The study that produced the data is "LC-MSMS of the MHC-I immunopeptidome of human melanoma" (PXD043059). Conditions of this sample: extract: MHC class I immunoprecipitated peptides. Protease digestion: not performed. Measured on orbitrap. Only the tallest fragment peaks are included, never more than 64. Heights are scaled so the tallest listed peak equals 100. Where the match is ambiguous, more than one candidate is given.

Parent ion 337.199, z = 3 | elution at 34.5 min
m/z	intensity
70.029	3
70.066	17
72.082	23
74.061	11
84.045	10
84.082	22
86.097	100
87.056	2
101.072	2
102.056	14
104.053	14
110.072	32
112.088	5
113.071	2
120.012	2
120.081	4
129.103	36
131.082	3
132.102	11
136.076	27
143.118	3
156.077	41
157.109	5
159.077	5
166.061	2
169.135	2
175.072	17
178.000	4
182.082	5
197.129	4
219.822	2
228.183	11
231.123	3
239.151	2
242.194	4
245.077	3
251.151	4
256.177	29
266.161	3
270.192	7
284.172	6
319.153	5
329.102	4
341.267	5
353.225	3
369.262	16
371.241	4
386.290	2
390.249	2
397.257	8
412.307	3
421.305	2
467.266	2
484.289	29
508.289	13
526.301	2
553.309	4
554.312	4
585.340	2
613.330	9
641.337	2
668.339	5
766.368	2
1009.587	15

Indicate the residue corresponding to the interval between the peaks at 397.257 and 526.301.
That is a gap of 129.044, so it matches glutamate (E) (residue mass 129.043).

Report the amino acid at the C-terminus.
The residue is histidine (H).

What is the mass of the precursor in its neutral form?
Evaluating 3 × (m/z − 1.00728) gives 1008.575 Da.

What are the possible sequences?
1. RVLDELKH: 99%

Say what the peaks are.
72.08	imm V
84.05	imm E-H2O
84.08	imm K-NH3
86.10	imm L/I
102.06	imm E
110.07	imm H
112.09	imm R-NH3
156.08	y1
228.18	a2
239.15	b2-NH3
245.08	internal DE
256.18	b2
266.16	y2-H2O
284.17	y2
341.27	a3
369.26	b3
397.26	y3
467.27	b4-NH3
484.29	b4
508.29	y4-H2O
526.30	y4
585.34	a5
613.33	b5
1009.59	prec

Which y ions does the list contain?
y1, y2, y3 and y4.

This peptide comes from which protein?
Mitochondrial proton/calcium exchanger protein (LETM1, O95202), residues 156 to 163.

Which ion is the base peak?
The identity of the m/z 86.097 peak is imm L/I: the immonium ion of leucine or isoleucine.